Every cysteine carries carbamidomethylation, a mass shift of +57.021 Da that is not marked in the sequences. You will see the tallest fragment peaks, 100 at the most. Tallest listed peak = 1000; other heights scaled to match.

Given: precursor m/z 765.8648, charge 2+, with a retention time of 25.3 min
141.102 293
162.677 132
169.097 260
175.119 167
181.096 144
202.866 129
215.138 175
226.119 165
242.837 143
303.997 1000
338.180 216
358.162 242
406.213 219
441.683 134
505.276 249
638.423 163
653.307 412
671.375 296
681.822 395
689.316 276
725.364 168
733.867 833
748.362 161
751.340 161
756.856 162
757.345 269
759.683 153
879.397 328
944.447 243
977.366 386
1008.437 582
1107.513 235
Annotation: 175.119 y1 +R, 751.340 y6, 879.397 y7 +Q, 1008.437 y8 +E, 1107.513 y9 +V, 653.307 y11++ +PT, 681.822 y12++ +G, 169.097 b2 +PA, 226.119 b3 +G, 944.447 y8-CH4SO, 406.213 b5-H2O, 505.276 b6-H2O, 141.102 a2, 733.867 precursor-CH4SO++, 756.856 precursor-H2O++, 757.345 precursor-NH3++
Best match: PAGPTVEQQTEM[Oxidation]AR (prob. 99%)
Modified residues: oxidation on M12
Formula: C62H103N19O24S
Theoretical neutral mass: 1529.7144 Da
Mass error: +0.4 ppm
Explained intensity: 56%
Bond coverage: 7 of 13
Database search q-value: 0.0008
Protein: Delta-1-pyrroline-5-carboxylate synthase (aldh18a1, A0A8M3B4R7)
Taxon: Danio rerio
Measured neutral mass: 1529.715 Da
Order not fixed by the main ion series: P1-A2, P4-T5, Q9-A13

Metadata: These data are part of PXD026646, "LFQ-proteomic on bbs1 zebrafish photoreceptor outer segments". organism=Danio rerio. Sample conditions: material: photoreceptor outer segments (retina); genotype: bbs1 knockout; time: adult, 5 months; extract: sucrose gradient enriched outer segments. The protein sample was treated with trypsin for digestion. The measurements used Q Exactive HF as the mass spectrometer and HCD for fragmentation.